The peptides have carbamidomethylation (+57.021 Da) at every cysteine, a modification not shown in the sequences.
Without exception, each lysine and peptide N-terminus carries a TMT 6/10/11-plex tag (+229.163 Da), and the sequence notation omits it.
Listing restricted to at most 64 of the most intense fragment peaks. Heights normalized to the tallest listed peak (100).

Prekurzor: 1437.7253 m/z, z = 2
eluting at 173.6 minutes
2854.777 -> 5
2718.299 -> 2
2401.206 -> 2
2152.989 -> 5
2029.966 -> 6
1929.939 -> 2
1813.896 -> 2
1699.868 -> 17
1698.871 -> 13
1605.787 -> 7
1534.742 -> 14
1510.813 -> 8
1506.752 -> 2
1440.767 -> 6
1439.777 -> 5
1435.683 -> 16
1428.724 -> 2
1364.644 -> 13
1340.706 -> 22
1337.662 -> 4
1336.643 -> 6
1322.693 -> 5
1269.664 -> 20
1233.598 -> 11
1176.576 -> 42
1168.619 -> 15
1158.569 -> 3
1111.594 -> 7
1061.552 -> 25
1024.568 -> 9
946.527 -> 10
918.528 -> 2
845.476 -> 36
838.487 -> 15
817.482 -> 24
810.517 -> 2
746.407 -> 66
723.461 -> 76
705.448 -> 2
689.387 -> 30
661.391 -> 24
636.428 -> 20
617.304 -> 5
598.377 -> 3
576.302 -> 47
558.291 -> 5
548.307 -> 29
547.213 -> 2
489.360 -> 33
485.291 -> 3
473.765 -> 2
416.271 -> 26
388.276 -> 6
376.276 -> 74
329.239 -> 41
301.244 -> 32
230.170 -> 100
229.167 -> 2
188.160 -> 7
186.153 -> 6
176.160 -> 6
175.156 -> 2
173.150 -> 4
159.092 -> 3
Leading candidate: VSCLGVTDDGMAVATGSWDSFLK
Est. probability: 99%
Formula: C120[13C]8H202N28[15N]2O40S2 | Calculated monoisotopic mass: 2873.4345 Da | Backbone bonds with an ion: 22 of 22 | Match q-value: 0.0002
Fragment annotation: 159.092 [immonium W]; 230.170 [cleaved tag]; 301.244 [a1+]; 329.239 [b1+]; 376.276 [y1+]; 388.276 [a2+]; 416.271 [b2+]; 489.360 [y2+]; 548.307 [a3+]; 558.291 [b3-H2O+]; 576.302 [b3+]; 636.428 [y3+]; 661.391 [a4+]; 689.387 [b4+]; 705.448 [y4-H2O+]; 723.461 [y4+]; 746.407 [b5+]; 817.482 [a6+]; 838.487 [y5+]; 845.476 [b6+]; 918.528 [a7+]; 946.527 [b7+]; 1024.568 [y6+]; 1061.552 [b8+]; 1111.594 [y7+]; 1158.569 [b9-H2O+]; 1168.619 [y8+]; 1176.576 [b9+]; 1233.598 [b10+]; 1269.664 [y9+]; 1322.693 [y10-H2O+]; 1336.643 [a11+]; 1340.706 [y10+]; 1364.644 [b11+]; 1428.724 [p-H2O++]; 1435.683 [b12+]; 1439.777 [y11+]; 1506.752 [a13+]; 1510.813 [y12+]; 1534.742 [b13+]; 1605.787 [b14+]; 1698.871 [y14+]; 1699.868 [y14+ isotope]; 1813.896 [y15+]; 2029.966 [y17+]

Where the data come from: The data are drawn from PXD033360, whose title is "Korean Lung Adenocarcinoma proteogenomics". Sample: Homo sapiens. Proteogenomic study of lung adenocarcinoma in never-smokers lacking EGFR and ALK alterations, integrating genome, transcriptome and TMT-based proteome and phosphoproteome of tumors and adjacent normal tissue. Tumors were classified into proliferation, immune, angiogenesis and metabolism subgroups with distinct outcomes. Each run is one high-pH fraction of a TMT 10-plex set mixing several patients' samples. Sample conditions: material: lung tissue; clinical group: never-smoker lung adenocarcinoma without EGFR or ALK alteration; extract: tryptic peptides, high-pH reversed-phase fraction, global proteome; fraction: 3. Digested with trypsin. Instrument = Q Exactive; fragmentation = HCD.